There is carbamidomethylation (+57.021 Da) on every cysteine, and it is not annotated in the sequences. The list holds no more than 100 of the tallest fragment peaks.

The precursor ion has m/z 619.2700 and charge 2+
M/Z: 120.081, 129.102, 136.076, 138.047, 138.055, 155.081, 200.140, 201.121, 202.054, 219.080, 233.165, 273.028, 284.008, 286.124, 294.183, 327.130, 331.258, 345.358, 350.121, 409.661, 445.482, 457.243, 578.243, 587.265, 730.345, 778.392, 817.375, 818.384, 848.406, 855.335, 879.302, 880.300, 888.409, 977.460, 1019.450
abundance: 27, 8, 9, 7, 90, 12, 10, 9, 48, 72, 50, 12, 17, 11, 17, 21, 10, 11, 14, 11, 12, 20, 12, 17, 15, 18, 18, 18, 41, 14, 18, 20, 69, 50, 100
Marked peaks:
- 294.183: y2
- 457.243: y3
- 730.345: y6
- 817.375: y7
- 888.409: y8
- 1019.450: y9
- 219.080: b2
- 350.121: b3
- 129.102: y1-H2O
- 155.081: b2-CH4SO
- 286.124: b3-CH4SO
- 587.265: precursor-CH4SO^2
- 120.081: Imm-F
- 136.076: Imm-Y
- 818.384: y7+i
Call: AM[+15.9949]MASASDYFK (prob. 90%)
Modified residues: oxidation on M2; Elemental formula: C53H80N12O18S2; Calculated monoisotopic mass: 1236.5155 Da; Error: +8.0 ppm; Cleavages seen: 6 of 10; Species: Homo sapiens; Measured neutral mass: 1236.525 Da

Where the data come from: The sample under study is from Homo sapiens. Protease: trypsin. These are HCD spectra.